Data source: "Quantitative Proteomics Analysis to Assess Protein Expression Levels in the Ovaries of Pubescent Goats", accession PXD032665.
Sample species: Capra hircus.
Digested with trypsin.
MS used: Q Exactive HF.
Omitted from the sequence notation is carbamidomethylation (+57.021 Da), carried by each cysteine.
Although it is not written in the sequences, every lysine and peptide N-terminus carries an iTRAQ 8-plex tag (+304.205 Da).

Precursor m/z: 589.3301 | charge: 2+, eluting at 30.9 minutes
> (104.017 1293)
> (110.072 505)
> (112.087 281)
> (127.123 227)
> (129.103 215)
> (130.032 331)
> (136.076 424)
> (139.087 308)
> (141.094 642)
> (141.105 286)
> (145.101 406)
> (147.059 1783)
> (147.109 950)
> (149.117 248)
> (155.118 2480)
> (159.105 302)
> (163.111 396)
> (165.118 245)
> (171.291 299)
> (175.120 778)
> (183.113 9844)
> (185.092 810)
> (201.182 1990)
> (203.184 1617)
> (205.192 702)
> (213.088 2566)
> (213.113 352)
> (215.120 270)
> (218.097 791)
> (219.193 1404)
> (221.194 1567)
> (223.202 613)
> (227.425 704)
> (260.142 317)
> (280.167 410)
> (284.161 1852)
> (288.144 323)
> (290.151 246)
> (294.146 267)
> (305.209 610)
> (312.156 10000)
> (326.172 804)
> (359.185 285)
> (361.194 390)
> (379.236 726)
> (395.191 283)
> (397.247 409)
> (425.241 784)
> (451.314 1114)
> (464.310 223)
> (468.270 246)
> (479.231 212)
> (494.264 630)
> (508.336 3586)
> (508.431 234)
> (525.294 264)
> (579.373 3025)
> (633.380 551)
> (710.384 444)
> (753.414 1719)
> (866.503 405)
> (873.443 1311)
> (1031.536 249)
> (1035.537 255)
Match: YGYTITR - 0.85
Calculated monoisotopic mass: 1176.6446 Da; Mass error: +0.9 ppm; Backbone bonds with an ion: 3 of 6; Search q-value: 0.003; Residues the ladder does not order: Y3-T6
Peak identities:
ion	m/z
immonium R-NH3	112.087
immonium Y	136.076
y1	175.120
b1	468.270
b2	525.294
y6	710.384